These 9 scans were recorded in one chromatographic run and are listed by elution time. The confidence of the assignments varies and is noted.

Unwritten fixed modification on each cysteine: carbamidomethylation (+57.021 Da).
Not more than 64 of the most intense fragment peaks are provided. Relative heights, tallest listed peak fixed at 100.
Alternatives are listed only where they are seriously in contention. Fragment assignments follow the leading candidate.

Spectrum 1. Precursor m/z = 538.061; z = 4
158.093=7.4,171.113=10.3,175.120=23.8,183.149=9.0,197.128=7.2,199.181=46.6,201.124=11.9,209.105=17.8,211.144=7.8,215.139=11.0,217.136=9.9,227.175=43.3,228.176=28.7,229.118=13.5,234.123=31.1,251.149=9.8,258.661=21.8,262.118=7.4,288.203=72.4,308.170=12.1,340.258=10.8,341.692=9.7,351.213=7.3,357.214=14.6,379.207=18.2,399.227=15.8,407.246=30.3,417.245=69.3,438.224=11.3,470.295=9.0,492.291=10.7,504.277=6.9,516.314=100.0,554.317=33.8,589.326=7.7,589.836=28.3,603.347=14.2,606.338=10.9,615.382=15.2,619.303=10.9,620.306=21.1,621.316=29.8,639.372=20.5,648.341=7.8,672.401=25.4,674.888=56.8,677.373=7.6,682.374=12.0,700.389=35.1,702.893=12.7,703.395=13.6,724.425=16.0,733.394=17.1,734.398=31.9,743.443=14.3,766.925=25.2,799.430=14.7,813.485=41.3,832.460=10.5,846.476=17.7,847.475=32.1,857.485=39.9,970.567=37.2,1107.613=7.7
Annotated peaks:
mz,ion
175.120,y1 +R
288.203,y2 +L
417.245,y3 +E
516.314,y4 +V
258.661,y4^2+
615.382,y5 +V
672.401,y6 +G
743.443,y7 +A
857.485,y8 +N
970.567,y9 +I
1107.613,y10 +H
554.317,y10^2+
589.836,y11^2+ +A
639.372,y12^2+ +V
674.888,y13^2+ +A
724.425,y14^2+ +V
357.214,b3 +VKE
470.295,b4 +I
700.389,b6 +TE
589.326,b11^2+
702.893,b13^2+ +IN
766.925,b15^2+ +AG
158.093,y1-NH3
211.144,b2-NH3
682.374,b6-H2O
341.692,b6-H2O^2+
171.113,internal VA
197.128,internal IT-H2O
201.124,internal EV-CO
209.105,internal AH
215.139,internal IT
229.118,internal EV
251.149,internal HI
308.170,internal VAH
379.207,internal AVAH
399.227,internal EVAV
703.395,b13^2+ iso1
Candidate: VKEITEVAVAHINAGVVELR as its M+2 isotope
Match confidence: 99%
Explained intensity: 62% | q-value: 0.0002 | Protein match: Reticulon-like protein (PSYICH_LOCUS14001, A0A9P0GMG5) | Protein positions: 353-372

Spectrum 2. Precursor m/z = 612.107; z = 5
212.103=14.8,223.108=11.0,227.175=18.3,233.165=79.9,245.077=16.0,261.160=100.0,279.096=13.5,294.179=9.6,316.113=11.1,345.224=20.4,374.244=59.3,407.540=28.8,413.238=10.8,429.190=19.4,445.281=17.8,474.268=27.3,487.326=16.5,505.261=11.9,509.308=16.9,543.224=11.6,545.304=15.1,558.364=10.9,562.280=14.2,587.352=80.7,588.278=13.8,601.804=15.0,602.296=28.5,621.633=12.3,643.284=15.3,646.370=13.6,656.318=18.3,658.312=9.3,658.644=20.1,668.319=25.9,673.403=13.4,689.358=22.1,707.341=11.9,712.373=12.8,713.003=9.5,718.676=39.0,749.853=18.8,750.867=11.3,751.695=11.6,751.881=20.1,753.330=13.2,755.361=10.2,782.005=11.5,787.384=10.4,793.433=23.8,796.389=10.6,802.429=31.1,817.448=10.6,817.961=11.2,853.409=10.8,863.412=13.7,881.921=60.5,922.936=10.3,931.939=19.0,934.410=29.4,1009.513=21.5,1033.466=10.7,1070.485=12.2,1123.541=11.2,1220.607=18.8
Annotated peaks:
mz,ion
509.308,y4
646.370,y5 +H
793.433,y6 +F
1009.513,y8 +SE
505.261,y8^2+
1123.541,y9 +N
562.280,y9^2+
1220.607,y10 +P
407.540,y10^3+
668.319,y11^2+ +D
749.853,y12^2+ +Y
863.412,y14^2+ +NI
931.939,y15^2+ +H
621.633,y15^3+
718.676,y17^3+ +YQ
751.695,y18^3+ +V
261.160,b2 +LF
374.244,b3 +I
487.326,b4 +L
558.364,b5 +A
802.429,b7 +DE
601.804,y10-H2O^2+
602.296,y10-NH3^2+
922.936,y15-H2O^2+
233.165,a2
212.103,internal PN
227.175,internal IL
245.077,internal DE
279.096,internal YD
316.113,internal ADE
413.238,internal ILAD
429.190,internal YQH
445.281,internal FILA
Candidate: LFILADEVYQHNIYDPNSEFHSFKK as its M+2 isotope
Match confidence: 98%
Explained intensity: 58% | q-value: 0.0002 | Protein match: alanine transaminase (PSYICH_LOCUS15622, A0A9P0GGT7) | Protein positions: 297-321

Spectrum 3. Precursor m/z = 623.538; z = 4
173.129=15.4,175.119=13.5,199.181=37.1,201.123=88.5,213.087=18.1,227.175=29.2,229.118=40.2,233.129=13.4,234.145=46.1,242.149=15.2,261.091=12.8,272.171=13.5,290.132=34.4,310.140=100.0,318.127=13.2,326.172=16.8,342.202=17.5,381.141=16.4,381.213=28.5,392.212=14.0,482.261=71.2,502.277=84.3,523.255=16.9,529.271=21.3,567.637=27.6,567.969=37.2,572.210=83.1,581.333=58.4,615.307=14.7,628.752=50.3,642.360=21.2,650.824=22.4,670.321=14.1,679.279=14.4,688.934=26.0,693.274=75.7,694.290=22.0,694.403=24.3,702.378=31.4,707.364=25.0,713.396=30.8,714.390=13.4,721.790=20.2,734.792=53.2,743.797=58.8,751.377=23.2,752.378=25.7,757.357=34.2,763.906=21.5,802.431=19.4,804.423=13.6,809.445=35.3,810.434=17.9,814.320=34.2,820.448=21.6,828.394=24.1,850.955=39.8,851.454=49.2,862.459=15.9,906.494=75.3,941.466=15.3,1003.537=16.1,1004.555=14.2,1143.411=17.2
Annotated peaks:
mz,ion
234.145,y2 +SK
381.213,y3 +F
482.261,y4 +T
581.333,y5 +V
809.445,y7 +DI
906.494,y8 +P
1003.537,y9 +P
502.277,y9^2+
318.127,b2 +MW
1143.411,b8
572.210,b8^2+
628.752,b9^2+ +L
693.274,b10^2+ +E
743.797,b11^2+ +T
734.792,b11-H2O^2+
290.132,a2
173.129,internal VT-CO
201.123,internal VT
213.087,internal PD
229.118,internal DL
310.140,internal PPD
326.172,internal PDI
Candidate: MWCHEHFDLETPPDIVTFSK as its M+2 isotope
Match confidence: 99%
Explained intensity: 54% | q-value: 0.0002 | Protein match: (S)-3-amino-2-methylpropionate transaminase (PSYICH_LOCUS11877, A0A9P0D638) | Protein positions: 328-347

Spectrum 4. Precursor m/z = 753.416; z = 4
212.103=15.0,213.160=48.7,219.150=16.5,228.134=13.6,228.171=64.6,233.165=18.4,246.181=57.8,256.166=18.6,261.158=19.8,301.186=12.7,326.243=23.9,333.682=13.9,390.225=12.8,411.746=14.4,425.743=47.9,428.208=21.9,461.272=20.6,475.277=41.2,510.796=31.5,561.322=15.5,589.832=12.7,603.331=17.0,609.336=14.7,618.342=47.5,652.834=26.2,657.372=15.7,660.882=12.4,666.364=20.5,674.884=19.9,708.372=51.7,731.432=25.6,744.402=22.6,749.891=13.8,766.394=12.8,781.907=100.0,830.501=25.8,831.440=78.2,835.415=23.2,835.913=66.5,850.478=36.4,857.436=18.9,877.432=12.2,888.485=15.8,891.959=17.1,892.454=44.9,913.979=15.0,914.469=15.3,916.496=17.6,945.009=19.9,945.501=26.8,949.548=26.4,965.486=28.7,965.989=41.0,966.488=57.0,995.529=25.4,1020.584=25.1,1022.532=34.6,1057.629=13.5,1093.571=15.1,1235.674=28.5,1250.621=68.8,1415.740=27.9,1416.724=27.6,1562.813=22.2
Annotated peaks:
mz,ion
246.181,y2 +VK
603.331,y5 +LED
731.432,y6 +K
830.501,y7 +V
1057.629,y9 +NI
1415.740,y13
708.372,y13^2+
1562.813,y14 +F
781.907,y14^2+
831.440,y15^2+ +V
916.496,y17^2+ +GI
945.009,y18^2+ +G
995.529,y19^2+ +T
744.402,y22^3+ +AVA
301.186,b3 +KAT
666.364,b6 +LHD
333.682,b6^2+
390.225,b7^2+ +I
850.478,b8 +A
425.743,b8^2+
949.548,b9 +V
475.277,b9^2+
1020.584,b10 +A
510.796,b10^2+
561.322,b11^2+ +T
589.832,b12^2+ +G
1235.674,b13 +G
618.342,b13^2+
674.884,b14^2+ +I
228.171,y2-H2O
1022.532,y20-NH3^2+
609.336,b13-H2O^2+
213.160,internal IV
228.134,internal NI
Candidate: KATLHDIAVATGGIVFGDDANIVKLEDVK as its M+1 isotope
Match confidence: 99%
Explained intensity: 59% | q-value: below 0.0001 | Protein match: Heat shock protein 60 (PSYICH_LOCUS5793, A0A9P0CME0) | Protein positions: 310-338

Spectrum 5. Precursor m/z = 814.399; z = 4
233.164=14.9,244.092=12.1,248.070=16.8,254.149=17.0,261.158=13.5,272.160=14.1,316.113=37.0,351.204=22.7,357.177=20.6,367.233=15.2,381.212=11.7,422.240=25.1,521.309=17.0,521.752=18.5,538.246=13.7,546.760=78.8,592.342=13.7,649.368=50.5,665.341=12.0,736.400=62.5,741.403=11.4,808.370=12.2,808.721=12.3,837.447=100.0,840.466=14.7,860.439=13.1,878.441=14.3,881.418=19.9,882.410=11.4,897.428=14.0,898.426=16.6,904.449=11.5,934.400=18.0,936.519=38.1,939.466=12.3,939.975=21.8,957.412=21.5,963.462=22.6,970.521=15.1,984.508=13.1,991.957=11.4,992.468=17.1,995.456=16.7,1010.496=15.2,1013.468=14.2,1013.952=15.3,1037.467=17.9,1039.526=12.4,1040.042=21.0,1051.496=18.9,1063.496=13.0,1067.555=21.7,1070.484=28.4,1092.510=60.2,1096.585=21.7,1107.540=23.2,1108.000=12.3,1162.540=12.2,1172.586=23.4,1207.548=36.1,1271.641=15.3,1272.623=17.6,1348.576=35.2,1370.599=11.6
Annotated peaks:
mz,ion
351.204,y3 +FGK
422.240,y4 +A
521.309,y5 +V
261.158,y5^2+
592.342,y6 +A
649.368,y7 +G
736.400,y8 +S
837.447,y9 +T
936.519,y10 +V
1067.555,y11 +M
963.462,y18^2+
1207.548,y22^2+
272.160,b3 +LAS
1037.467,b18^2+
897.428,y17-H2O^2+
254.149,b3-H2O
367.233,b4-H2O
357.177,internal VEQ
Candidate: LASIVEQVAECQNEGRECIMVTSGAVAFGK as its M+1 isotope
Match confidence: 90%
Explained intensity: 37% | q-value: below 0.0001 | Protein match: Uncharacterized protein (PSYICH_LOCUS665, A0A9P0CKB1) | Protein positions: 88-117

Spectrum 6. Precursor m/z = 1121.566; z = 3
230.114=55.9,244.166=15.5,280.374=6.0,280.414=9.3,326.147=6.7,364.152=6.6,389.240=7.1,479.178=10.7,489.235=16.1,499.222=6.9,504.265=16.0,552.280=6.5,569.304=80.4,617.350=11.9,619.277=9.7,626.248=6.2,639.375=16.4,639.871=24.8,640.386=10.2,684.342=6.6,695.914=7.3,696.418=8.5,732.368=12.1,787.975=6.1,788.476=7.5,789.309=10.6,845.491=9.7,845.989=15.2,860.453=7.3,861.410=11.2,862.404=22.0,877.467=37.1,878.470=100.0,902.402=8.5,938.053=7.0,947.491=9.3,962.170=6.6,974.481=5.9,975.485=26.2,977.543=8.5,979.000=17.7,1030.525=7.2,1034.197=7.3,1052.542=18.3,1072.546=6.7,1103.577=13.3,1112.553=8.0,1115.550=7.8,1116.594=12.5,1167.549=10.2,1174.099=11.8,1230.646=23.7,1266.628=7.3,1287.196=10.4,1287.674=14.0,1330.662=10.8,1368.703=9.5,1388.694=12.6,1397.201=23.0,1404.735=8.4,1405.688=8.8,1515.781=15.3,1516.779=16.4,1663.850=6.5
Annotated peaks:
mz,ion
244.166,y2 +PK
569.304,y5 +PNN
684.342,y6 +D
979.000,y17^2+
1052.542,y18^2+ +F
1116.594,y19^2+ +K
1174.099,y20^2+ +D
1230.646,y21^2+ +L
1287.196,y22^2+ +I
1368.703,y23^2+ +Y
364.152,b3 +FDT
479.178,b4 +D
626.248,b5 +F
789.309,b6 +Y
902.402,b7 +I
1405.688,b11
1397.201,b23^2+
552.280,y5-NH3
1330.662,b22-H2O^2+
1388.694,b23-NH3^2+
1115.550,prec-NH3^3+
326.147,internal PNN
Candidate: FDTDFYILDKFPLAVRPFYTMPDPNNPK as its M+1 isotope
Match confidence: 90%
Explained intensity: 34% | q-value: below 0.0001 | Protein match: Aspartate--tRNA ligase, cytoplasmic (PSYICH_LOCUS49, A0A9P0G6Y5) | Protein positions: 410-437

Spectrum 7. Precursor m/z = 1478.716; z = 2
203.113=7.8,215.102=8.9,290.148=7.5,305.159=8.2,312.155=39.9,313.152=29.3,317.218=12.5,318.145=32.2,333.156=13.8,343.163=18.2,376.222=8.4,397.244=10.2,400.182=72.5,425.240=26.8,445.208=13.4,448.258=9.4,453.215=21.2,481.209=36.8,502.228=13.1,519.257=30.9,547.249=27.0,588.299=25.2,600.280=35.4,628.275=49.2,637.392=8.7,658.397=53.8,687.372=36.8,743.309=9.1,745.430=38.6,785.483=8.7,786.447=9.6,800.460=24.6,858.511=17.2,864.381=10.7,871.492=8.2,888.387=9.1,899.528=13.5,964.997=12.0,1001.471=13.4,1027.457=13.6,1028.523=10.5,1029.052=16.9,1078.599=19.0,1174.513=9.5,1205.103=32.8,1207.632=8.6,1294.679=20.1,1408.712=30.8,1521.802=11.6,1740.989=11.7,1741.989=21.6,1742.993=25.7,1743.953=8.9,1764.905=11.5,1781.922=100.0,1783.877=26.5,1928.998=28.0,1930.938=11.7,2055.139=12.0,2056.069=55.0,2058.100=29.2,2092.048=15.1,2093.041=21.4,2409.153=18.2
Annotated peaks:
mz,ion
317.218,y3 +AVK
448.258,y4 +M
658.397,y6 +PL
745.430,y7 +S
858.511,y8 +L
1078.599,y10 +GY
1207.632,y11 +E
1294.679,y12 +S
1408.712,y13 +N
1521.802,y14 +L
1781.922,y16 +PY
1928.998,y17 +F
964.997,y17^2+
2092.048,y18 +Y
2409.153,y21 +PGY
1205.103,y21^2+
215.102,b2 +DV
343.163,b3 +Q
400.182,b4 +G
547.249,b5 +F
864.381,b8 +PGY
1027.457,b9 +Y
1174.513,b10 +F
1764.905,y16-NH3
519.257,a5
318.145,internal PGY
333.156,internal QGF
481.209,internal PGYY
628.275,internal PGYYF
2093.041,y18 iso1
Candidate: DVQGFPGYYFPYLNSEGYLSPLMAVK as its M+1 isotope
Match confidence: 99%
Explained intensity: 56% | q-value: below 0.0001 | Protein match: Sodium/potassium-transporting ATPase subunit beta-2 (PSYICH_LOCUS460, A0A9P0G6S6) | Protein positions: 276-301

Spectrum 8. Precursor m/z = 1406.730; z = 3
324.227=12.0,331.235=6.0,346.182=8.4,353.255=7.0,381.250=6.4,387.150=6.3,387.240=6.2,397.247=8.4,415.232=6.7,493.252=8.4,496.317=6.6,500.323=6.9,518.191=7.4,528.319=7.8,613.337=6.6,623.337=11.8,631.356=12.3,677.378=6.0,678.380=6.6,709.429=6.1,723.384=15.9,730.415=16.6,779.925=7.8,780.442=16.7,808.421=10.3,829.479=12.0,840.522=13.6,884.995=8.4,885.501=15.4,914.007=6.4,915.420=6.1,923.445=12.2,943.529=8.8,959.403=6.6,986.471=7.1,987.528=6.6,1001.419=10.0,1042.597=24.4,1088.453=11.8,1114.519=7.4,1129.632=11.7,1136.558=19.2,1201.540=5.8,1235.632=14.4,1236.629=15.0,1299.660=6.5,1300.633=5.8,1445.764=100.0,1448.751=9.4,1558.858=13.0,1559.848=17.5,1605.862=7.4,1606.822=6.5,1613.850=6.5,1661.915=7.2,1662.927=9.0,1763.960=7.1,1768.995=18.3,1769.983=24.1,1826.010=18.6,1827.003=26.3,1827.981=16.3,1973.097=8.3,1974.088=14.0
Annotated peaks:
mz,ion
331.235,y3 +AIK
623.337,y5 +YE
808.421,y7 +NA
923.445,y8 +D
1136.558,y10 +NV
1235.632,y11 +V
1445.764,y13 +PI
723.384,y13^2+
1558.858,y14 +L
779.925,y14^2+
1768.995,y16 +PI
884.995,y16^2+
1826.010,y17 +G
1973.097,y18 +F
631.356,b6
730.415,b7 +V
829.479,b8 +V
943.529,b9 +N
1042.597,b10 +V
1129.632,b11 +S
613.337,b6-H2O
324.227,internal PIL
381.250,internal GPIL
397.247,internal PTVV
415.232,internal IFGP
496.317,internal PTVVV
885.501,y16^2+ iso1
1236.629,y11 iso1
1559.848,y14 iso1
1769.983,y16 iso1
1827.003,y17 iso1
1974.088,y18 iso1
Candidate: YVAPTVVVNVSPTDGIMQ[Deamidated]EEIFGPILPIVNVDNAYEAIK as its M+2 isotope
Match confidence: 55%
Close rivals: YVAPTVVVNVSPTDGIMQEEIFGPILPIVNVDNAYEAIK as its M+3 isotope [35%]
Protein match: Aldehyde dehydrogenase (PSYICH_LOCUS11293, A0A9P0CZM6) | Protein positions: 317-355

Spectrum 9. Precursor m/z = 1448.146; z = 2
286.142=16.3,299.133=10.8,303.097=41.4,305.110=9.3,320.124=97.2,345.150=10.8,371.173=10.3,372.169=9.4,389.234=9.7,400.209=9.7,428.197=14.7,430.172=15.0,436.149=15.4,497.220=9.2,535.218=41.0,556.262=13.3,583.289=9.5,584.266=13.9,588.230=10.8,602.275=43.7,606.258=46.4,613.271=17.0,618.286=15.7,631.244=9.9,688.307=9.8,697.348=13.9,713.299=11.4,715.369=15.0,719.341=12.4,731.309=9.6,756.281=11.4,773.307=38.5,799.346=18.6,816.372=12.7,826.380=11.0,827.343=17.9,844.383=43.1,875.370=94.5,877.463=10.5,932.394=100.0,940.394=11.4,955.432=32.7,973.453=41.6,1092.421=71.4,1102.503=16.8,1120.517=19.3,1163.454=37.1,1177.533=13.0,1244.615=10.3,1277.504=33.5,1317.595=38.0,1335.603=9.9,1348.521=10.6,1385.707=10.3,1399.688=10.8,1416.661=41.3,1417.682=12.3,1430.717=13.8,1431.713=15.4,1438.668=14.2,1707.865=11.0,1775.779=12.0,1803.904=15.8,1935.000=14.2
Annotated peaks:
mz,ion
320.124,y2 +WD
618.286,y5 +IGQ
875.370,y7 +PC
932.394,y8 +G
1092.421,y9 +C
1163.454,y10 +A
1277.504,y11 +N
1348.521,y12 +A
1775.779,y17
286.142,b3 +DGI
602.275,b6 +SQT
715.369,b7 +L
973.453,b9 +EE
1120.517,b10 +F
1177.533,b11 +G
1335.603,b13 +GT
430.172,y3-H2O
584.266,b6-H2O
697.348,b7-H2O
826.380,b8-H2O
955.432,b9-H2O
1102.503,b10-H2O
1317.595,b13-H2O
1416.661,b14-H2O
371.173,internal PCI
372.169,internal GQW
428.197,internal GPCI
Candidate: DGISQTLEEFGGTVLANACGPCIGQWD
Match confidence: 99%
Explained intensity: 59% | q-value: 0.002 | Protein match: Aconitate hydratase, mitochondrial (PSYICH_LOCUS15597, A0A9P0GMS2) | Protein positions: 436-462

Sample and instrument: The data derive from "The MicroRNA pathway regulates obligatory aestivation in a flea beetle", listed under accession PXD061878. The sample was prepared from Psylliodes chrysocephalus. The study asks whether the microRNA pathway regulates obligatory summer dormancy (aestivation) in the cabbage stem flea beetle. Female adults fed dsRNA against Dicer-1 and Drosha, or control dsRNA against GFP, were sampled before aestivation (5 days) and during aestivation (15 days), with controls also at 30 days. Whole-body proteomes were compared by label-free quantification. Recorded for this sample: material: whole body, adult females (pool of 4). Proteins were subjected to digestion with trypsin. Run on Q Exactive, fragmented with HCD.